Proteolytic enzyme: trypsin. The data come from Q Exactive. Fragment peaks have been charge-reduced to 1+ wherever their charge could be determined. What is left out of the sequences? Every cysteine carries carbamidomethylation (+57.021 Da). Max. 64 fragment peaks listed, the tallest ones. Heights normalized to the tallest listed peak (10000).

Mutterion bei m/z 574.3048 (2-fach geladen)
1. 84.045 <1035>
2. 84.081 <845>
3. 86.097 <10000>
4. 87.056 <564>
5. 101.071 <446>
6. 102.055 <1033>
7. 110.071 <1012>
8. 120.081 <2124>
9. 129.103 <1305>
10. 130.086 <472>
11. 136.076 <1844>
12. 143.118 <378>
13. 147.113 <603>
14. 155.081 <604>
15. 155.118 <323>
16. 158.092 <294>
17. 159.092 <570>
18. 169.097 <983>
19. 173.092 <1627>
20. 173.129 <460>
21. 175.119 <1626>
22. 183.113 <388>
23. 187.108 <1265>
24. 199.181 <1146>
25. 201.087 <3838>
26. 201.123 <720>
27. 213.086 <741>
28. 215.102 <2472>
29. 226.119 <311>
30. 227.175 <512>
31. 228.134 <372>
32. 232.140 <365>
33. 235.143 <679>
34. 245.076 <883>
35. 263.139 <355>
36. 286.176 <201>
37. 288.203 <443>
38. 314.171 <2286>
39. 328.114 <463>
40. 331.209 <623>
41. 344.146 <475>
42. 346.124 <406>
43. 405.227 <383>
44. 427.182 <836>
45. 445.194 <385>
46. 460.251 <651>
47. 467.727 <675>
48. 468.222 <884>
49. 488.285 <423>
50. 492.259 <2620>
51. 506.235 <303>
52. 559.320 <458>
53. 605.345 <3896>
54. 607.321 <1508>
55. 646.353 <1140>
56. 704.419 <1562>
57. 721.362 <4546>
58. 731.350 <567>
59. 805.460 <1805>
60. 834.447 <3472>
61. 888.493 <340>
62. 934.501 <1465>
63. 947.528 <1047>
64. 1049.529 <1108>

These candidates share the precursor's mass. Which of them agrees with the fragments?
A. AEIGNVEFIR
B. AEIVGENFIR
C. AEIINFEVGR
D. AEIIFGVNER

C fits best.

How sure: 0.90
Marked peaks: Imm-E-H2O (84.045); Imm-L/I (86.097); Imm-N (87.056); Imm-E (102.055); Imm-F (120.081); y1-NH3 (158.092); a2 (173.092); y1 (175.119); II-CO internal (199.181); b2 (201.087); II internal (227.175); IN internal (228.134); y2 (232.140); a3 (286.176); b3 (314.171); y3 (331.209); y4 (460.251); IINF internal (488.285); y5 (607.321); y6 (721.362); y7 (834.447); y8 (947.528)